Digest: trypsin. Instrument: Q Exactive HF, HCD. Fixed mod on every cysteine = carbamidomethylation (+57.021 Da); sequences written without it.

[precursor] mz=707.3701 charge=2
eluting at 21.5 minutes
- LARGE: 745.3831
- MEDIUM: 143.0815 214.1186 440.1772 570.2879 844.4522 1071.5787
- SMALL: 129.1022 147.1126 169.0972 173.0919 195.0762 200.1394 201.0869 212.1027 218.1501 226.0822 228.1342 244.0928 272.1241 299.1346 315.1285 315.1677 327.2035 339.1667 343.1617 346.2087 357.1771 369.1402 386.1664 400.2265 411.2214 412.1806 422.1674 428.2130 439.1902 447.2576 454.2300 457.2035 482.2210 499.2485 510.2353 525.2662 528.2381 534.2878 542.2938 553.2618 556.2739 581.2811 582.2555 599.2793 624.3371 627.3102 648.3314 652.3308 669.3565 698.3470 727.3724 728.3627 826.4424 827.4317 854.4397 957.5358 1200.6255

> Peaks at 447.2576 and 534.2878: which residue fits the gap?
The gap equals 87.0302 and corresponds to serine (S), which has a residue mass of 87.0320.

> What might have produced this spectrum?
AAAENIVPNSTGAAK
Estimated confidence: very strong, 99%

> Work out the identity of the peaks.
ion	m/z
y1-H2O	129.1022
b2	143.0815
y1	147.1126
int. AE-CO	173.0919
y2-H2O	200.1394
int. AE	201.0869
int. PN	212.1027
b3	214.1186
y2	218.1501
int. EN-H2O	226.0822
int. NI	228.1342
int. EN	244.0928
int. AAE	272.1241
int. PNS	299.1346
int. AEN	315.1285
a4	315.1677
int. NIV	327.2035
int. ENI-H2O	339.1667
b4	343.1617
y4	346.2087
int. ENI	357.1771
int. AAEN	386.1664
int. AENI	428.2130
b5-H2O	439.1902
b5-NH3	440.1772
y5	447.2576
b5	457.2035
int. PNSTGA	528.2381
y6	534.2878
a6	542.2938
b6-NH3	553.2618
b6	570.2879
y7	648.3314
b7-NH3	652.3308
b7	669.3565
y8-H2O	727.3724
y8-NH3	728.3627
y8	745.3831
y9-H2O	826.4424
y9-NH3	827.4317
y9	844.4522
y10	957.5358
y11	1071.5787
y12	1200.6255

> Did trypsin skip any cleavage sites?
Zero missed sites.

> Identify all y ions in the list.
y1, y2, y4, y5, y6, y7, y8, y9, y10, y11 and y12.

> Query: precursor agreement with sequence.
The calculated value is m/z 707.3703, and the resulting error is -0.2 ppm.

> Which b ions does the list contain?
b2, b3, b4, b5, b6 and b7.